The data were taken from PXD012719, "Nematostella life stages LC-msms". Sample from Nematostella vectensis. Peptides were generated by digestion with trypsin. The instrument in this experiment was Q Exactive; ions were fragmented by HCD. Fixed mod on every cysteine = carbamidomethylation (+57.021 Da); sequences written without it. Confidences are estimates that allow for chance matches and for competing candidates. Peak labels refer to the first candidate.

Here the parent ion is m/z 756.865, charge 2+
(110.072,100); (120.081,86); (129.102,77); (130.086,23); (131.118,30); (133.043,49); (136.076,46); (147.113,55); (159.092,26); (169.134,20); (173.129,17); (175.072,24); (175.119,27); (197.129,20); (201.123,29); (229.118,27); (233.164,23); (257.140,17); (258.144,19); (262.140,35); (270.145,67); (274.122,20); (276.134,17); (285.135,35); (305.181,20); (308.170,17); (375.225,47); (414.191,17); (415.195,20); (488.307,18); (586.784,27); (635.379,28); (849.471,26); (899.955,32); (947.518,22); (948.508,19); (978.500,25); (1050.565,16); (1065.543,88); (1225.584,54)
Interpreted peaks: 147.113 is y1 +K; 262.140 is y2 +D; 375.225 is y3 +L; 488.307 is y4 +I; 635.379 is y5 +F; 849.471 is y7 +DV; 978.500 is y8 +E; 1065.543 is y9 +S; 1225.584 is y10 +C; 175.072 is b2 +SS; 129.102 is y1-H2O; 130.086 is y1-NH3; 270.145 is b3-H2O; 173.129 is SL-CO internal; 201.123 is SL internal; 229.118 is LD internal; 274.122 is LC internal; 120.081 is F immonium; 133.043 is C(cam) immonium
Call: SSLCSEDVFILDK - 0.99
PTMs: only the fixed ones
Formula: C65H105N15O24S
Monoisotopic mass: 1511.7178 Da
Precursor neutral mass: 1511.715 Da
Order not shown by the fragments: D7-V8